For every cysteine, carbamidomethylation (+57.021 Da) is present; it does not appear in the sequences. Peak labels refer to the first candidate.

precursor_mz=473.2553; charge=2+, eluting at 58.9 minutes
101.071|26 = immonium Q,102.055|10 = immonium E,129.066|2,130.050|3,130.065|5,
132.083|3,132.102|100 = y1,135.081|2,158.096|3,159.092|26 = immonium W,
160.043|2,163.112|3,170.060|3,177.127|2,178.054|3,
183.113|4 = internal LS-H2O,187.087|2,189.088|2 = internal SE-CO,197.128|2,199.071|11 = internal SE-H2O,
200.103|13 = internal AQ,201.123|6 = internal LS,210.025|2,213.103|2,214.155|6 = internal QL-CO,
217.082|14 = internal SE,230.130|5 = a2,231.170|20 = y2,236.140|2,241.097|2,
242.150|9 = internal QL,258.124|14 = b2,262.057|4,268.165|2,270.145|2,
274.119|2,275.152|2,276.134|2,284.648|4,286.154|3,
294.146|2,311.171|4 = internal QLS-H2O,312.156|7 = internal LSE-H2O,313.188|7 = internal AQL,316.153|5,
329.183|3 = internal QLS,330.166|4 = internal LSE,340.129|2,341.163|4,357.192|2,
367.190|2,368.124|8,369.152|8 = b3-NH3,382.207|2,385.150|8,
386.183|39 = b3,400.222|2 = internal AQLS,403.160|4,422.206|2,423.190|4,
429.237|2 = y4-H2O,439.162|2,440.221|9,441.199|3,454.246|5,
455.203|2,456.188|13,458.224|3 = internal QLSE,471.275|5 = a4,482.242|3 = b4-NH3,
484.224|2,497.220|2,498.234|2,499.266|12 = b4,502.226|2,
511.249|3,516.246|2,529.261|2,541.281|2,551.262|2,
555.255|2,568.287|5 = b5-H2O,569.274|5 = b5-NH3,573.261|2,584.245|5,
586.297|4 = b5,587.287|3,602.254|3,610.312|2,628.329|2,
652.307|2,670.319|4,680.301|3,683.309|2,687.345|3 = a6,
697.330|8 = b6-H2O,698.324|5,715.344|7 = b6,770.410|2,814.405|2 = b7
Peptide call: WAQLSEVL
Match confidence: confident
Mods: none; Bonds covered: 6 of 7; Protein's organism: Homo sapiens; Peptide ends: one end was not made by the enzyme; Residues whose order the peaks leave open: W1-A2

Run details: The proteins had been digested by trypsin. These are HCD spectra acquired on Q Exactive.